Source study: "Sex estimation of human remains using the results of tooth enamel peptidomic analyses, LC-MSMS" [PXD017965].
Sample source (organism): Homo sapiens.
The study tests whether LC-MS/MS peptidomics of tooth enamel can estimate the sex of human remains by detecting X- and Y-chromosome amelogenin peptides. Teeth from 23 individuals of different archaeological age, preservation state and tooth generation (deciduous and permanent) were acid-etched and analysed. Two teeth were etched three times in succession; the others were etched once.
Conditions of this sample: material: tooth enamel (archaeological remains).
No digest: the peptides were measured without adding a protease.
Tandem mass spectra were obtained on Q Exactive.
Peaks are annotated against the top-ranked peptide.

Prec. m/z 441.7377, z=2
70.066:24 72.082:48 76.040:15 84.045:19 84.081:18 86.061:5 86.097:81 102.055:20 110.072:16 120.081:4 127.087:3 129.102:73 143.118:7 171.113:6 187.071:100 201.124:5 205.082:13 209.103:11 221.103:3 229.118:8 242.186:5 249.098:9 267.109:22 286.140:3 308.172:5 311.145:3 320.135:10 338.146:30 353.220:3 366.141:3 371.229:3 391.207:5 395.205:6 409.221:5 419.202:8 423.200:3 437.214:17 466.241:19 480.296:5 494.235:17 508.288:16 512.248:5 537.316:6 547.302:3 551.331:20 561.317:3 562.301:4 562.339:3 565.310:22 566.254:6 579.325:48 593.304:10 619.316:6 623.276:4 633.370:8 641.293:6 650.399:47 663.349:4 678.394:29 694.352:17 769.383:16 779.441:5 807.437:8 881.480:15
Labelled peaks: y1+ +G 76.040, y2+ +E 205.082, y5+ +HAV 512.248, y6+ +E 641.293, y7+ +K 769.383, b2+ +LK 242.186, b3+ +E 371.229, b4+ +H 508.288, b5+ +A 579.325, b6+ +V 678.394, b7+ +E 807.437, y2-H2O+ 187.071, y3-H2O+ 286.140, y5-H2O+ 494.235, y6-H2O+ 623.276, b3-H2O+ 353.220, b5-H2O+ 561.317, b5-NH3+ 562.301, a4+ 480.296, a5+ 551.331, a6+ 650.399, a7+ 779.441, internal-AV-CO 143.118, internal-AV 171.113, internal-VE-CO 201.124, internal-HA 209.103, internal-VE 229.118, internal-EH-H2O 249.098, internal-EH 267.109, internal-HAV 308.172, internal-EHA-H2O 320.135, internal-EHA 338.146, internal-KEH 395.205, internal-EHAV 437.214, internal-KEHA 466.241, imm. V 72.082, imm. E-H2O 84.045, imm. K-NH3 84.081, imm. L/I 86.097, imm. E 102.055, imm. H 110.072
Likeliest peptide: LKEHAVEG 99%
Mods: none
Chemical formula: C38H63N11O13
Calculated monoisotopic mass: 881.4607 Da
Error: +0.2 ppm
Bonds covered: 7 of 7
Protein: Alpha-2-HS-glycoprotein (AHSG, P02765)
Protein positions: 105-112
Taxon: Homo sapiens
Residues whose order the peaks leave open: none